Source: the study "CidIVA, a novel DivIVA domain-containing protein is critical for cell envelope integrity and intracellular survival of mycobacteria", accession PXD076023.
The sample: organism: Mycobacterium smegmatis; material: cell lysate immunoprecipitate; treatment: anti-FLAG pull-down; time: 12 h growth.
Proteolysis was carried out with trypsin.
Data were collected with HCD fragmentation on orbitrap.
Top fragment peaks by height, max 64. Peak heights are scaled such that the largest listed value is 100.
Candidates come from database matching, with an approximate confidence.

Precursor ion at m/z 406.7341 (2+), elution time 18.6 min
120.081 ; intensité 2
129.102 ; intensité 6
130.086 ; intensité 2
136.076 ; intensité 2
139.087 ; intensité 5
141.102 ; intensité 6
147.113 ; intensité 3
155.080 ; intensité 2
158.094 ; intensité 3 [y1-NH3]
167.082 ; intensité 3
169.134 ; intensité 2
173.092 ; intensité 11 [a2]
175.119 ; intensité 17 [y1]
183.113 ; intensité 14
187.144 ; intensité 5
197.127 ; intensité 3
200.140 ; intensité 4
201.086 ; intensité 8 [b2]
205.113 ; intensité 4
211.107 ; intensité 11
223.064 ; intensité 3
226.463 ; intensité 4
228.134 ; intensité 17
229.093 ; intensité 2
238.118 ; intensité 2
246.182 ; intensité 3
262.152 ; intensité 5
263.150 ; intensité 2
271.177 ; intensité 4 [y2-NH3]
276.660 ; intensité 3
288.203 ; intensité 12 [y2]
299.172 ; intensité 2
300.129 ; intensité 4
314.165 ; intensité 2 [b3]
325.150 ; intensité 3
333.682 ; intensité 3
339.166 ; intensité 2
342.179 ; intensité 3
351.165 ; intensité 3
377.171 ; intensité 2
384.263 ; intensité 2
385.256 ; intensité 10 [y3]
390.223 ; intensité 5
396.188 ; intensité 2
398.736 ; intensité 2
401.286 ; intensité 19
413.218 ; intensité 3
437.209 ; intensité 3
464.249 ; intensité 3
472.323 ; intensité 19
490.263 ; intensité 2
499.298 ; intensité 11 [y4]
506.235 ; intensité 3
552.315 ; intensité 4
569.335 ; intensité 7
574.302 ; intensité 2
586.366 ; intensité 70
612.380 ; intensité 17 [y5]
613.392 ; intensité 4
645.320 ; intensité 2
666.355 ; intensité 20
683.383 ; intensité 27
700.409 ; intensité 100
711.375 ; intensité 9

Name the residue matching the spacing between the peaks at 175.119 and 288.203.
The peaks are 113.084 apart, matching leucine or isoleucine (L/I) with residue mass 113.084.

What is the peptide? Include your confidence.
- AEINPLR (95%)